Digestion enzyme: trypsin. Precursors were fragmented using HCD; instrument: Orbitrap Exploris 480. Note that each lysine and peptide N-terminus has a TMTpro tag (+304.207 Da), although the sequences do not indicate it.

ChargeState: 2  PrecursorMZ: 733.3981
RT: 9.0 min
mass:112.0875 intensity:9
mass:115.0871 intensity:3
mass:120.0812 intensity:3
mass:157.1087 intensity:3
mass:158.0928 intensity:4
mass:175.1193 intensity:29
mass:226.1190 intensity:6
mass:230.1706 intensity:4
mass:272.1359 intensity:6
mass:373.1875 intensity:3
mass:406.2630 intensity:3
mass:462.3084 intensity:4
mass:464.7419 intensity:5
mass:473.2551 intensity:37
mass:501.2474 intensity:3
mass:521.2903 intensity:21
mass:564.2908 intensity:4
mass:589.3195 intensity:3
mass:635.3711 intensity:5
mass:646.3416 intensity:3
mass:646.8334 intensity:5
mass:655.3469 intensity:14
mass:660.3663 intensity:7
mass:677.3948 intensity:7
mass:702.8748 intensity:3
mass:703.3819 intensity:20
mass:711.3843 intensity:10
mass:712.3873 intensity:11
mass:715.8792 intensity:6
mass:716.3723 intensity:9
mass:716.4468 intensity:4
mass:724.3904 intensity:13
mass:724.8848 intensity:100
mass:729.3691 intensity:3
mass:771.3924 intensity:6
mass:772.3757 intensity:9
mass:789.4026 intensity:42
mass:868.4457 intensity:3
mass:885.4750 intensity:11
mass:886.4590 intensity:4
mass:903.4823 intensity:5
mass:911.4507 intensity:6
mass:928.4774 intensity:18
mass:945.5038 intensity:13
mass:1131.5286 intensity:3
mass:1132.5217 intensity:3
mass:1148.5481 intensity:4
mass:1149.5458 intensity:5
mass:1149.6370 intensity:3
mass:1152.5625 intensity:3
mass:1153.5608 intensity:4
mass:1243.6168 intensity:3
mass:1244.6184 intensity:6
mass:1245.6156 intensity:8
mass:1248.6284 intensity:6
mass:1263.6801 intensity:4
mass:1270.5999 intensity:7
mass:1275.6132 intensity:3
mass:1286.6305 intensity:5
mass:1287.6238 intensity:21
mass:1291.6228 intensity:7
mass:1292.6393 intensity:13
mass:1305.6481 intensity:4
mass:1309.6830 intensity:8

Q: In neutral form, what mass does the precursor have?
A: (m/z − 1.00728) × 2 = 1464.782 Da.

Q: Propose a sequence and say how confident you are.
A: TDRPQFQNR
Conf.: 99%

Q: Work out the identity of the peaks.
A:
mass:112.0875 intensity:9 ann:Imm-R-NH3
mass:115.0871 intensity:3 ann:none
mass:120.0812 intensity:3 ann:Imm-F
mass:157.1087 intensity:3 ann:y1-H2O
mass:158.0928 intensity:4 ann:y1-NH3
mass:175.1193 intensity:29 ann:y1
mass:226.1190 intensity:6 ann:int PQ
mass:230.1706 intensity:4 ann:none
mass:272.1359 intensity:6 ann:y2-NH3
mass:373.1875 intensity:3 ann:int PQF
mass:406.2630 intensity:3 ann:b1
mass:462.3084 intensity:4 ann:none
mass:464.7419 intensity:5 ann:y7-NH3²⁺
mass:473.2551 intensity:37 ann:y7²⁺
mass:501.2474 intensity:3 ann:int PQFQ
mass:521.2903 intensity:21 ann:b2
mass:564.2908 intensity:4 ann:y4
mass:589.3195 intensity:3 ann:b7²⁺
mass:635.3711 intensity:5 ann:none
mass:646.3416 intensity:3 ann:b8²⁺
mass:646.8334 intensity:5 ann:none
mass:655.3469 intensity:14 ann:none
mass:660.3663 intensity:7 ann:b3-NH3
mass:677.3948 intensity:7 ann:b3
mass:702.8748 intensity:3 ann:none
mass:703.3819 intensity:20 ann:none
mass:711.3843 intensity:10 ann:none
mass:712.3873 intensity:11 ann:none
mass:715.8792 intensity:6 ann:none
mass:716.3723 intensity:9 ann:none
mass:716.4468 intensity:4 ann:none
mass:724.3904 intensity:13 ann:parent-H2O²⁺
mass:724.8848 intensity:100 ann:parent-NH3²⁺
mass:729.3691 intensity:3 ann:none
mass:771.3924 intensity:6 ann:none
mass:772.3757 intensity:9 ann:y6-NH3
mass:789.4026 intensity:42 ann:y6
mass:868.4457 intensity:3 ann:none
mass:885.4750 intensity:11 ann:b5-NH3
mass:886.4590 intensity:4 ann:none
mass:903.4823 intensity:5 ann:none
mass:911.4507 intensity:6 ann:none
mass:928.4774 intensity:18 ann:y7-NH3
mass:945.5038 intensity:13 ann:y7
mass:1131.5286 intensity:3 ann:none
mass:1132.5217 intensity:3 ann:none
mass:1148.5481 intensity:4 ann:none
mass:1149.5458 intensity:5 ann:none
mass:1149.6370 intensity:3 ann:none
mass:1152.5625 intensity:3 ann:none
mass:1153.5608 intensity:4 ann:none
mass:1243.6168 intensity:3 ann:none
mass:1244.6184 intensity:6 ann:none
mass:1245.6156 intensity:8 ann:none
mass:1248.6284 intensity:6 ann:none
mass:1263.6801 intensity:4 ann:none
mass:1270.5999 intensity:7 ann:none
mass:1275.6132 intensity:3 ann:none
mass:1286.6305 intensity:5 ann:none
mass:1287.6238 intensity:21 ann:none
mass:1291.6228 intensity:7 ann:none
mass:1292.6393 intensity:13 ann:none
mass:1305.6481 intensity:4 ann:none
mass:1309.6830 intensity:8 ann:none

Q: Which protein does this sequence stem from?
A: Heterogeneous nuclear ribonucleoprotein U-like protein 1 (Hnrnpul1, Q8VDM6), residues 164 to 172.

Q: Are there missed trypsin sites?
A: None were missed.

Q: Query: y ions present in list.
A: y1, y4, y6 and y7.

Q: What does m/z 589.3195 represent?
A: Peak m/z 589.3195 -> b7²⁺: the first 7 residues (TDRPQFQ), charge 2+.